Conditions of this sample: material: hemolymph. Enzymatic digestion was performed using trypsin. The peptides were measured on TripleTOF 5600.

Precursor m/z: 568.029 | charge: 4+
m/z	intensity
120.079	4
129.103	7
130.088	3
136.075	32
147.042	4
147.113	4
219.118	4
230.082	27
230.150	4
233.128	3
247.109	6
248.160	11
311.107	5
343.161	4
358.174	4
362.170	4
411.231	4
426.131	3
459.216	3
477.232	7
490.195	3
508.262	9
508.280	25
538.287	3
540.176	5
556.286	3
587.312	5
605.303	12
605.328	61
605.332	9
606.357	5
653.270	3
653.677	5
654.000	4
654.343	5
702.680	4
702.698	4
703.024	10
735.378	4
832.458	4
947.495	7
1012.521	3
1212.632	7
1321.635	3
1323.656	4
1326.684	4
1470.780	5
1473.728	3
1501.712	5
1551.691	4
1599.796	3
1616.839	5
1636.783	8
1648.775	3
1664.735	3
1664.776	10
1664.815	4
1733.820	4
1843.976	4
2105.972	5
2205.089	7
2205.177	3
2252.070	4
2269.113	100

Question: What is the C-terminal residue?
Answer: Lysine (K)

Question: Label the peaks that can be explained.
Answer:
- y1 +K, 147.113
- y2 +T, 248.160
- y3 +Y, 411.231
- y4 +P, 508.280
- y5 +P, 605.328
- y7 +NL, 832.458
- y8 +D, 947.495
- y9^2 +K, 538.287
- y10 +H, 1212.632
- y12^2 +KE, 735.378
- y13 +F, 1616.839
- y15 +NI, 1843.976
- y16^3 +D, 653.677
- y17^3 +M[Oxidation], 702.680
- b2 +YM[Oxidation], 311.107
- b3 +D, 426.131
- b4 +N, 540.176
- b5 +I, 653.270
- b12, 1551.691
- b13 +L, 1664.776
- y1-H2O, 129.103
- y1-NH3, 130.088
- y2-H2O, 230.150
- y5-H2O, 587.312
- y11-H2O, 1323.656
- y13-NH3, 1599.796
- b2-CH4SO, 247.109
- b17-NH3, 2105.972
- a13, 1636.783
- internal DNI, 343.161
- internal KDN, 358.174
- internal PYT, 362.170
- internal M[Oxidation]DNI, 490.195
- F immonium, 120.079
- Y immonium, 136.075

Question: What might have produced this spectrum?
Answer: YM[Oxidation]DNIFKEHKDNLPPYTK
Confidence: 99%

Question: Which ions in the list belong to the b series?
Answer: b2, b3, b4, b5, b12 and b13.

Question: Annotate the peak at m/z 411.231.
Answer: m/z 411.231 is labelled y3, which refers to the last 3 residues (YTK), charge 1+.

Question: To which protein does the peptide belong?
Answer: Hemocyanin (Q26180), residues 400 to 417 (other genes whose proteins hold it: 3).

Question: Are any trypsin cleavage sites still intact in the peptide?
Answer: 2 altogether: after K7 and K10.